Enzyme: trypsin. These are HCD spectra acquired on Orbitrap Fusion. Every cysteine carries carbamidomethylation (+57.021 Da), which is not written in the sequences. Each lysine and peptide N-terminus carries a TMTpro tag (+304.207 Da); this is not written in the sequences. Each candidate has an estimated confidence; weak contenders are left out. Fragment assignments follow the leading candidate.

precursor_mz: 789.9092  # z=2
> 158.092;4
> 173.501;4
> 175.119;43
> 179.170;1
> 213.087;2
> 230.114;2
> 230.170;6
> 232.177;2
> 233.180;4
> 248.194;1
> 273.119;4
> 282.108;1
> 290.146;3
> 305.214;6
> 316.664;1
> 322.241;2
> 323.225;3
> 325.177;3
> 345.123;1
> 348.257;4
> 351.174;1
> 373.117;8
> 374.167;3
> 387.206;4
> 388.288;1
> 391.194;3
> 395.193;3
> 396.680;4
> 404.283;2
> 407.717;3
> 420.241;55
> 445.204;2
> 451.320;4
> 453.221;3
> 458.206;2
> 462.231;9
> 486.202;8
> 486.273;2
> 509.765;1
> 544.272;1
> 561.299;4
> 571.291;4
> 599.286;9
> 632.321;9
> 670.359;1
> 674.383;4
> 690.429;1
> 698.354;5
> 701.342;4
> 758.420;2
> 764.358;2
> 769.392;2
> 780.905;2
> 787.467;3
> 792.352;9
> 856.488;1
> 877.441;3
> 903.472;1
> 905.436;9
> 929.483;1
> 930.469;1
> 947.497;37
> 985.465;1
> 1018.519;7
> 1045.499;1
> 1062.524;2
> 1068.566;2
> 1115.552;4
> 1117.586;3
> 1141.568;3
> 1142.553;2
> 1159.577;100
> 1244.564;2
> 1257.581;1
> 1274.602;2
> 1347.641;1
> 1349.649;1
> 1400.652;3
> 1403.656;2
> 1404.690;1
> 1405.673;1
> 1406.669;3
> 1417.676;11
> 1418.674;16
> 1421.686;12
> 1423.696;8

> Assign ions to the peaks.
175.12 y1 | 290.15 y2 | 391.19 y3 | 462.23 y4 | 561.30 y5 | 674.38 y6 | 787.47 y7 | 947.50 y8 | 1062.52 y9 | 1159.58 y10 | 420.24 b1 | 632.32 b3 | 792.35 b4 | 905.44 b5 | 1018.52 b6 | 1117.59 b7 | 1404.69 b10 | 158.09 y1-NH3 | 273.12 y2-NH3 | 374.17 y3-NH3 | 445.20 y4-NH3 | 544.27 y5-NH3 | 929.48 y8-H2O | 930.47 y8-NH3 | 1045.50 y9-NH3 | 1141.57 y10-H2O | 1142.55 y10-NH3 | 571.29 y10-H2O++ | 764.36 a4 | 877.44 a5 | 780.91 prec-H2O++ | 213.09 int(PD) | 373.12 int(PDC) | 387.21 int(CLL) | 486.20 int(PDCL) | 486.27 int(CLLV) | 599.29 int(PDCLL) | 698.35 int(PDCLLV) | 305.21 whole tag

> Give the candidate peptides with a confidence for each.
DPDCLLVATDR
ID confidence: 99%
Next best: none

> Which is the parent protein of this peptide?
Chronophin (Pdxp, Q8VD52), residues 164 to 174.

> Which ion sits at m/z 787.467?
Peak at m/z 787.467, assigned y7: the last 7 residues (LLVATDR), charge 1+.